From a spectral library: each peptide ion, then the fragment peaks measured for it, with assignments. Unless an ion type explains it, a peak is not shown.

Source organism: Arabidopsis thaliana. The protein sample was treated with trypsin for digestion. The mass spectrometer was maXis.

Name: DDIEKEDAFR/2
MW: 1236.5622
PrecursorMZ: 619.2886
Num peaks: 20
231.0627 104 b2
304.1750 71 y2-H2O
316.1495 115 a3
344.1416 225 b3
373.1731 69 internal KED
376.1950 75 y3-NH3
383.1978 109 y6++
393.2232 435 y3
438.7104 145 y7-H2O++
491.2239 80 y4-NH3
504.2566 100 y8++
508.2486 312 y4
561.7774 138 y9++
610.2928 136 p-H2O++
637.2937 760 y5
748.3625 101 y6-NH3
765.3882 880 y6
876.4131 312 y7-H2O
894.4338 999 y7
1007.5059 129 y8
Est. probability: 0.99